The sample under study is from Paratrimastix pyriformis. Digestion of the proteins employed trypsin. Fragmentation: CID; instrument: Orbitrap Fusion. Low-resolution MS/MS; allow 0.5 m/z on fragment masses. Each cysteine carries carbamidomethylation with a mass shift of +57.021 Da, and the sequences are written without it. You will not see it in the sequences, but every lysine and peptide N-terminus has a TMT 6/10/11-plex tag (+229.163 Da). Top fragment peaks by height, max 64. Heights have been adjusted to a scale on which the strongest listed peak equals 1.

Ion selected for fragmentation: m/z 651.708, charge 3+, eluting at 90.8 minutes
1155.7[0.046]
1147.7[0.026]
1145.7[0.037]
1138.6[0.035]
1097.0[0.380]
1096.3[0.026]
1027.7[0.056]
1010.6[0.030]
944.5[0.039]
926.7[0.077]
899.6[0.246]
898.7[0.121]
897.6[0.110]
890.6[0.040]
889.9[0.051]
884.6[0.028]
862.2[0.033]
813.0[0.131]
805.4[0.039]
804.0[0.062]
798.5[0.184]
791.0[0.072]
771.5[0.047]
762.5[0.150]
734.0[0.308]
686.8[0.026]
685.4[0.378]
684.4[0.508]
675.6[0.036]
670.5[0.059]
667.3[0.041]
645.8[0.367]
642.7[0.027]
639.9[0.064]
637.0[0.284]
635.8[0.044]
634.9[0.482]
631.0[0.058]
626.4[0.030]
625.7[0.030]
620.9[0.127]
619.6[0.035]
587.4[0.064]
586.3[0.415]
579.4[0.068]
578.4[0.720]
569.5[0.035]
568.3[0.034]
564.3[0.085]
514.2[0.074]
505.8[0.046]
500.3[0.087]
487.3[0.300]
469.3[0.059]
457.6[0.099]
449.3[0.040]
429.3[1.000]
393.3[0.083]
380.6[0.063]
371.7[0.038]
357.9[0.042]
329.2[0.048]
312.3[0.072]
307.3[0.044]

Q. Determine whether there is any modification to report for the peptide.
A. No modifications to list.

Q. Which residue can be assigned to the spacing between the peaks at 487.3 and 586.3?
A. The separation is 99.0, consistent with valine (V) at residue mass 99.1.

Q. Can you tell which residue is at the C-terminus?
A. R, that is, arginine.

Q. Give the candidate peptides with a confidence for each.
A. NLREDGIQIVVGTPGR (0.99)

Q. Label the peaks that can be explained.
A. 329.2 = y3, 429.3 = a2 or b5^2+, 469.3 = y5-18, 487.3 = y5, 568.3 = y6-18, 578.4 = b8^2+, 586.3 = y6, 587.4 = y6 isotope, 634.9 = b9^2+, 645.8 = p-18^3+, 684.4 = b10^2+, 734.0 = b11^2+, 762.5 = b12^2+, 798.5 = y8, 813.0 = b13^2+, 897.6 = b6-17, 926.7 = y9, 1010.6 = b7-17, 1027.7 = b7, 1097.0 = y11, 1155.7 = b8

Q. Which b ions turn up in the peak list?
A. b7, b8, b9, b10, b11, b12 and b13.

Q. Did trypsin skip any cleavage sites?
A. Number missed: 1, directly after R3.

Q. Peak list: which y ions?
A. y3, y5, y6, y8, y9 and y11.